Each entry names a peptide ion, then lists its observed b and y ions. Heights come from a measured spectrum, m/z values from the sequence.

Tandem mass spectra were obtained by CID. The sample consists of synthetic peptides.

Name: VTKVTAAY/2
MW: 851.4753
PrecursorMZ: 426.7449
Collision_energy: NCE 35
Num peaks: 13
182.081 70 y1
201.123 21 b2
253.118 19 y2
324.155 11 y3
326.687 4 y6++
329.218 5 b3
336.208 19 b7++
524.271 10 y5
529.334 16 b5
600.372 19 b6
652.366 65 y6
671.409 100 b7
753.414 19 y7

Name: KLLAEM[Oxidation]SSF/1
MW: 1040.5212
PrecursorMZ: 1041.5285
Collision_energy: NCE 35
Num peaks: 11
355.270 16 b3
426.307 23 b4
487.186 12 y4
555.350 63 b5
616.228 4 y5
687.265 29 y6
702.385 47 b6
789.417 49 b7
800.349 35 y7
876.450 100 b8
913.434 22 y8

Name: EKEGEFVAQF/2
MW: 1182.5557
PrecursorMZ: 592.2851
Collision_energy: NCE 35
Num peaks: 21
258.145 2 b2
287.129 3 b5++
294.145 13 y2
365.182 27 y3
387.187 3 b3
410.198 2 b7++
444.209 6 b4
445.716 10 b8++
464.250 13 y4
509.746 100 b9++
527.764 12 y9++
573.251 11 b5
611.319 18 y5
720.320 10 b6
740.361 5 y6
797.383 3 y7
819.388 22 b7
890.425 13 b8
926.425 12 y8
1018.484 22 b9
1054.520 2 y9

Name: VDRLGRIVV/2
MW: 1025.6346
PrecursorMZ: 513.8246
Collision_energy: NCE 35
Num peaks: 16
215.103 92 b2
217.155 4 y2
272.184 17 y5++
349.209 12 b6++
371.204 6 b3
405.751 12 b7++
406.777 100 y7++
455.285 75 b8++
464.290 71 y8++
484.288 6 b4
486.340 13 y4
543.361 4 y5
656.445 12 y6
810.494 50 b7
812.547 71 y7
909.563 2 b8